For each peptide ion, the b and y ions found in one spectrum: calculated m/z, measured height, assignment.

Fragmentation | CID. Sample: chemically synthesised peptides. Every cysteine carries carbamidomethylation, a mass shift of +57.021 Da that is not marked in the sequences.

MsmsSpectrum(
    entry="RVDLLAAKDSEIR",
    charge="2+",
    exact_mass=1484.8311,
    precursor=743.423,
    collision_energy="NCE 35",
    ions={982.568: (1.00, "b9"), 504.278: (0.85, "y4"), 1115.642: (0.64, "y10"), 1198.643: (0.51, "b11"), 288.203: (0.42, "y2"), 371.204: (0.41, "b3"), 867.541: (0.12, "b8"), 668.409: (0.10, "b6"), 1002.558: (0.10, "y9"), 619.305: (0.09, "y5"), 889.474: (0.09, "y8"), 1311.727: (0.09, "b12"), 597.372: (0.08, "b5"), 818.437: (0.07, "y7"), 484.288: (0.06, "b4"), 1329.737: (0.06, "y12"), 1230.669: (0.05, "y11"), 665.372: (0.03, "y12++"), 256.177: (0.02, "b2"), 656.367: (0.02, "b12++"), 491.788: (0.01, "b9++"), 1069.600: (0.01, "b10")}
)

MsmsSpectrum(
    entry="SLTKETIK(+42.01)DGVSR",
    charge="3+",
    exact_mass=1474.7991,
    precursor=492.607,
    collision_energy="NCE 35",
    ions={638.349: (1.00, "y11++"), 533.268: (0.66, "y5"), 472.277: (0.45, "b8++"), 352.190: (0.39, "y6++"), 703.373: (0.25, "y6"), 418.241: (0.23, "y4"), 529.790: (0.20, "b9++"), 201.123: (0.17, "b2"), 773.440: (0.12, "b7"), 607.835: (0.10, "b11++"), 262.151: (0.09, "y2"), 587.825: (0.09, "y10++"), 558.301: (0.08, "b10++"), 660.356: (0.08, "b6"), 361.219: (0.07, "y3"), 408.732: (0.07, "y7++"), 387.224: (0.05, "b7++"), 302.171: (0.03, "b3"), 651.351: (0.03, "b12++"), 459.256: (0.02, "y8++"), 175.119: (0.01, "y1"), 330.682: (0.01, "b6++"), 430.266: (0.01, "b4"), 559.309: (0.01, "b5"), 694.891: (0.01, "y12++")}
)

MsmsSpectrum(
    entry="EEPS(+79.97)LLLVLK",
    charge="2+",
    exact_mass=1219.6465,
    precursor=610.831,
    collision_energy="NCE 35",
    ions={481.788: (1.00, "y8++"), 962.569: (0.10, "y8"), 433.262: (0.07, "y7++"), 472.349: (0.07, "y4"), 260.197: (0.05, "y2"), 359.265: (0.05, "y3"), 585.433: (0.05, "y5"), 259.092: (0.03, "b2"), 546.309: (0.03, "y9++"), 523.144: (0.02, "b4"), 356.145: (0.01, "b3"), 749.312: (0.01, "b6"), 865.516: (0.01, "y7"), 961.464: (0.01, "b8")}
)

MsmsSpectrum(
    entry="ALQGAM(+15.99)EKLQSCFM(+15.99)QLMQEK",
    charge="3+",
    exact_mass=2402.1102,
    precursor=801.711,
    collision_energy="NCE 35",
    ions={740.850: (1.00, "b13++"), 1045.973: (0.92, "y17++"), 779.857: (0.41, "y12++"), 659.285: (0.29, "y10++"), 535.254: (0.22, "y4"), 1000.459: (0.22, "b17++"), 1064.488: (0.22, "b18++"), 776.397: (0.20, "y6"), 934.939: (0.19, "b16++"), 1017.462: (0.17, "y16++"), 1070.501: (0.15, "y8"), 648.339: (0.14, "y5"), 667.316: (0.14, "b12++"), 723.315: (0.14, "y11++"), 878.397: (0.14, "b15++"), 981.943: (0.14, "y15++"), 1086.561: (0.14, "b10"), 717.324: (0.12, "b7"), 1110.002: (0.12, "y18++"), 1129.010: (0.12, "b19++"), 404.214: (0.10, "y3"), 587.300: (0.10, "b11++"), 923.432: (0.10, "y7"), 958.503: (0.10, "b9"), 1173.593: (0.10, "b11"), 1317.564: (0.10, "y10"), 543.784: (0.08, "b10++"), 615.769: (0.08, "y9++"), 814.367: (0.08, "b14++"), 843.904: (0.08, "y13++"), 908.426: (0.08, "y14++"), 1230.532: (0.08, "y9"), 313.187: (0.07, "b3"), 441.246: (0.07, "b5"), 588.281: (0.05, "b6"), 845.419: (0.05, "b8"), 276.155: (0.03, "y2"), 388.702: (0.03, "y6++"), 462.220: (0.03, "y7++")}
)

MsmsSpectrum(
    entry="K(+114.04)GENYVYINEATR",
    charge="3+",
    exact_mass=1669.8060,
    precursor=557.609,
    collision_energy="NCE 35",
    ions={541.269: (1.00, "b8++"), 590.289: (0.67, "y5"), 403.196: (0.60, "b6++"), 706.315: (0.57, "b5"), 866.437: (0.51, "y7"), 476.246: (0.42, "y4"), 484.727: (0.41, "b7++"), 433.722: (0.39, "y7++"), 703.373: (0.31, "y6"), 805.384: (0.31, "b6"), 347.204: (0.24, "y3"), 598.291: (0.23, "b9++"), 968.447: (0.20, "b7"), 662.812: (0.19, "b10++"), 276.167: (0.18, "y2"), 543.252: (0.17, "b4"), 686.331: (0.15, "y11++"), 748.854: (0.13, "b12++"), 698.331: (0.11, "b11++"), 352.190: (0.10, "y6++"), 714.841: (0.10, "y12++"), 621.809: (0.09, "y10++"), 272.130: (0.08, "b4++"), 300.167: (0.08, "b2"), 175.119: (0.06, "y1"), 295.648: (0.06, "y5++"), 353.661: (0.06, "b5++"), 429.209: (0.05, "b3"), 483.256: (0.05, "y8++"), 215.108: (0.02, "b3++"), 1081.531: (0.02, "b8"), 238.627: (0.01, "y4++"), 564.788: (0.01, "y9++"), 965.505: (0.01, "y8")}
)

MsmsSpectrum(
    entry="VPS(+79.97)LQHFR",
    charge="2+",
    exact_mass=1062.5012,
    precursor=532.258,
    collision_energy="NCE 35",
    ions={482.724: (1.00, "y7++"), 434.197: (0.19, "y6++"), 459.246: (0.03, "y3"), 175.119: (0.02, "y1"), 700.389: (0.02, "y5"), 322.187: (0.01, "y2"), 587.305: (0.01, "y4"), 867.387: (0.01, "y6")}
)